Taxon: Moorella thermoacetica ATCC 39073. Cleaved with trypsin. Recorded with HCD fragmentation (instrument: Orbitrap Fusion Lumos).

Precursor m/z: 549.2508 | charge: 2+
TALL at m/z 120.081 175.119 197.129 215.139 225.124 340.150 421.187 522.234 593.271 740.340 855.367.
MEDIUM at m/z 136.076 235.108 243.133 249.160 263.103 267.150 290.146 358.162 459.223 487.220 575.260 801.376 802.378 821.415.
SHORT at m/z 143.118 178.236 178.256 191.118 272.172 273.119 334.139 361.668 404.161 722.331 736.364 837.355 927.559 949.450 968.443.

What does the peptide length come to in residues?
9 residues in total.

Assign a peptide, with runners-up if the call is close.
ELDFATMDR, secure

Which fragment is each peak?
120.08	Imm-F
175.12	y1
215.14	a2
225.12	b2-H2O
235.11	internal DF-CO
243.13	b2
263.10	internal DF
273.12	y2-NH3
290.15	y2
334.14	internal DFA
340.15	b3-H2O
358.16	b3
361.67	y6-H2O++
404.16	y3-NH3
421.19	y3
487.22	b4-H2O
522.23	y4
575.26	y5-H2O
593.27	y5
722.33	y6-H2O
740.34	y6
837.36	y7-H2O
855.37	y7
968.44	y8

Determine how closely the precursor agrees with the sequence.
theoretical_mz=549.2502; error=+1.0 ppm.

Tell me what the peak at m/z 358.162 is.
For m/z 358.162, the assignment is b3: the first 3 residues (ELD), charge 1+.

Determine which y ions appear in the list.
y1, y2, y3, y4, y5, y6, y7 and y8.

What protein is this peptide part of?
Radical SAM (Moth_1786, Q2RHK2), residues 137 to 145; the same sequence is also encoded elsewhere (other genes: 2).